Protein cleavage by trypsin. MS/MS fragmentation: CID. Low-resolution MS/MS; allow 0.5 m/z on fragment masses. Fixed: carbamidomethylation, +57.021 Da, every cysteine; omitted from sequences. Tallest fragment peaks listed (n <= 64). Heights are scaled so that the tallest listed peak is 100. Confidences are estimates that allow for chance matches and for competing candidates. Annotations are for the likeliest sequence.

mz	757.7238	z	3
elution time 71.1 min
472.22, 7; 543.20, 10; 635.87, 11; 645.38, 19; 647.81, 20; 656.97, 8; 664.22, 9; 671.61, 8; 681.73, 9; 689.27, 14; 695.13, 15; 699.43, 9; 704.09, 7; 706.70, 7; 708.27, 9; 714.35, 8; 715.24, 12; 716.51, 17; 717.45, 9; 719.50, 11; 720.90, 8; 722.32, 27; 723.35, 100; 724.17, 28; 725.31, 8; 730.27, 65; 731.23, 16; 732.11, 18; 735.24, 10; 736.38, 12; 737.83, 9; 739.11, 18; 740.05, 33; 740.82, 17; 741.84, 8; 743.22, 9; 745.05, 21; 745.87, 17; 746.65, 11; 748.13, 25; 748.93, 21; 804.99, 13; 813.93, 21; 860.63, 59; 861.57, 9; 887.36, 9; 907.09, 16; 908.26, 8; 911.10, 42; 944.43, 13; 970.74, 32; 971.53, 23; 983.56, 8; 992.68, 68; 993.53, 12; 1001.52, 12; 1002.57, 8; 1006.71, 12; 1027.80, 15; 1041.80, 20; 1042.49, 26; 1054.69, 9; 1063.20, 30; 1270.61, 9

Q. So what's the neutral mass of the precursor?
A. Multiplying (m/z − 1.00728) by 3 gives a neutral mass of 2270.150 Da.

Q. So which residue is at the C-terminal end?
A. K (lysine).

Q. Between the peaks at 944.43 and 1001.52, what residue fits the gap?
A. A residue mass of 57.02, that of glycine (G), matches the observed gap of 57.09.

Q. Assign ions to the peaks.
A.
- 635.87: b12++
- 645.38: y5+
- 664.22: b13++
- 748.13: y13++
- 813.93: b15++
- 860.63: y15++
- 907.09: b16++
- 911.10: y16++
- 944.43: y7+
- 970.74: b17++
- 983.56: y8-H2O+ or y17-H2O++
- 992.68: y17++
- 1001.52: y8+
- 1002.57: y8+ M+1
- 1027.80: b18++
- 1042.49: b10+
- 1063.20: b19++
- 1270.61: b12+

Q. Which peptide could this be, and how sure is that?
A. STVYTPQHAGVEGWIWQLAK (confidence 0.99)

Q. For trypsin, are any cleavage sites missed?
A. There are none.

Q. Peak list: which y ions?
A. y5, y7, y8, y13, y15, y16 and y17.